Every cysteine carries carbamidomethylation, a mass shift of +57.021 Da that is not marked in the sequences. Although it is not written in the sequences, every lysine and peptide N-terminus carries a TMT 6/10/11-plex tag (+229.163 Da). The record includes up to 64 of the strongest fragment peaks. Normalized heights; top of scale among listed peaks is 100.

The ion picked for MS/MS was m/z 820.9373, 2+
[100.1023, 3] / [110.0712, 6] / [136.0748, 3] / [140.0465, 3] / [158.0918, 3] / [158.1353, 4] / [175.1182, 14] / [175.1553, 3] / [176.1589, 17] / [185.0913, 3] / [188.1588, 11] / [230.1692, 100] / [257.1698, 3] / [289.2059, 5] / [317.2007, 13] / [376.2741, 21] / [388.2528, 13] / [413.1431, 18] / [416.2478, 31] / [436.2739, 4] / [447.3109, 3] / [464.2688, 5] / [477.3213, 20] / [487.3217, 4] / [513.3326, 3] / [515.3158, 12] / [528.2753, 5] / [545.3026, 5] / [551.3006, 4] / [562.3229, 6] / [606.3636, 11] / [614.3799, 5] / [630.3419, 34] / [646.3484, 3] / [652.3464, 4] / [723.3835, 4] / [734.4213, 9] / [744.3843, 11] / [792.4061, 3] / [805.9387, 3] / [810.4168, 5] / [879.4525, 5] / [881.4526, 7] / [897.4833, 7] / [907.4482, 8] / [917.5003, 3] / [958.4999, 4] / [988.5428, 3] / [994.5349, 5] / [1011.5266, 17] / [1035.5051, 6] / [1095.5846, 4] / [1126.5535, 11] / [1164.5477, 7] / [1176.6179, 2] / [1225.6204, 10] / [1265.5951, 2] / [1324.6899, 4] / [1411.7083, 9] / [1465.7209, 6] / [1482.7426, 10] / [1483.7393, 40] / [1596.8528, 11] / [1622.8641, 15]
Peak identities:
mz,ion
136.0748,immonium Y
230.1692,whole tag
376.2741,y1
388.2528,a1
416.2478,b1
477.3213,y2
487.3217,a2
515.3158,b2
606.3636,y3
630.3419,b3
734.4213,y4
744.3843,b4
879.4525,a5
897.4833,y5
907.4482,b5
1011.5266,y6
1035.5051,b6
1126.5535,y7
1164.5477,b7
1225.6204,y8
1265.5951,b8
Top hit: WVDNYQETK
Match confidence: very strong
PTMs: only the fixed ones; Theoretical neutral mass: 1639.8612 Da; Precursor error: -0.7 ppm; Share of listed intensity explained: 54%; Backbone bonds with an ion: 8 of 8; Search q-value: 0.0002; Measured neutral mass: 1639.860 Da; Order not shown by the fragments: none

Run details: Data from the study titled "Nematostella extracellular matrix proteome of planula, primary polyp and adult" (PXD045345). Species: Nematostella vectensis. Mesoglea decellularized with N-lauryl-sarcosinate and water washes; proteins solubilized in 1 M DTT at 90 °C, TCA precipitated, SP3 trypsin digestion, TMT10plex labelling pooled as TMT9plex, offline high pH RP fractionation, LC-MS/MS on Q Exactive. Recorded for this sample: material: decellularized mesoglea (extracellular matrix). Proteolytic enzyme: trypsin. The measurements were made on Q Exactive.